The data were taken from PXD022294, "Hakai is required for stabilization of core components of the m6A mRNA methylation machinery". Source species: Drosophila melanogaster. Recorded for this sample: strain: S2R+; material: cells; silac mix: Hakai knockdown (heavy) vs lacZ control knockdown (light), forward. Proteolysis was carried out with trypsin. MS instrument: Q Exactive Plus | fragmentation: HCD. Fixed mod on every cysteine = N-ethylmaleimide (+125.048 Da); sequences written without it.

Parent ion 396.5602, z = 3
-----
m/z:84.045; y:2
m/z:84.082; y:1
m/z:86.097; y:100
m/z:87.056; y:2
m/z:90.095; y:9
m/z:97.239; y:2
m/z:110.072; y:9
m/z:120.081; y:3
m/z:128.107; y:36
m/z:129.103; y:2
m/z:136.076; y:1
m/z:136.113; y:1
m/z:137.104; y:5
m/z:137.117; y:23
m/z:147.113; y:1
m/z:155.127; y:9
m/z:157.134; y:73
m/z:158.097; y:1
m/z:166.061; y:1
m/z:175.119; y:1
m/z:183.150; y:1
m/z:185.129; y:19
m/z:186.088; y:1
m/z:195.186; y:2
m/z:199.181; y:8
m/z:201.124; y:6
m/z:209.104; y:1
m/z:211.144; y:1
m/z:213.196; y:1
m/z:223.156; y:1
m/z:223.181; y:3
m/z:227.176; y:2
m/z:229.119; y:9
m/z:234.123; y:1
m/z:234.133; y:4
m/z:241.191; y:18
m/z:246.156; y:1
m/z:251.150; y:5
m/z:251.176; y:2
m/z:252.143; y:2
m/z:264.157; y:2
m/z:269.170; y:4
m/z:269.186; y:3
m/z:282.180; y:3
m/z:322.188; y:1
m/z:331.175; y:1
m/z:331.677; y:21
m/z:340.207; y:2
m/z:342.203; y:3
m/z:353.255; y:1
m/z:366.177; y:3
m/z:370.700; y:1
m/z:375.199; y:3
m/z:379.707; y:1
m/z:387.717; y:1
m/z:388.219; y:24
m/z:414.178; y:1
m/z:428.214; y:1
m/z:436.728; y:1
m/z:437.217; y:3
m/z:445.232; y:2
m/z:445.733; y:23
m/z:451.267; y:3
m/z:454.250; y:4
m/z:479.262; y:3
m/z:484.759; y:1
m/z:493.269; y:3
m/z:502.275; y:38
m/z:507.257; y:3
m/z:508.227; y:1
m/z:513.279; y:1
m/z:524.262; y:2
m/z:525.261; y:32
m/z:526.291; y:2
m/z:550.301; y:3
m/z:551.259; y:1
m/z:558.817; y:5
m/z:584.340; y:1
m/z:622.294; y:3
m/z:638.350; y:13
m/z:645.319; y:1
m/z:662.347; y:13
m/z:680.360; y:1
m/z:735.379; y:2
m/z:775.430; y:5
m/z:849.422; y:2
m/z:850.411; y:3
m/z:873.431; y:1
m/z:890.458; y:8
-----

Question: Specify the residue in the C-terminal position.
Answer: That is lysine (K).

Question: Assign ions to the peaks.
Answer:
155.127 y1
269.170 y2
340.207 y3
454.250 y4
662.347 y6
331.677 y6++
775.430 y7
388.219 y7++
890.458 y8
445.733 y8++
502.275 y9++
558.817 y10++
185.129 b2
137.117 y1-H2O
252.143 y2-NH3
645.319 y6-NH3
379.707 y7-NH3++
873.431 y8-NH3
436.728 y8-H2O++
493.269 y9-H2O++
550.301 y10-NH3++
157.134 a2
186.088 int(AN)
199.181 int(LI-CO)
201.124 int(ID-CO)
209.104 int(HA)
223.156 int(LH-CO)
227.176 int(LI)
229.119 int(ID)
251.150 int(LH)
322.188 int(LHA)
342.203 int(LID)
366.177 int(DLH)
437.217 int(DLHA)
479.262 int(IDLH)
86.097 Imm-L/I
87.056 Imm-N
110.072 Imm-H

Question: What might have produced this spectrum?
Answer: ALIDLHANANK(+8), 99%

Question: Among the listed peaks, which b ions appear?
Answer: b2.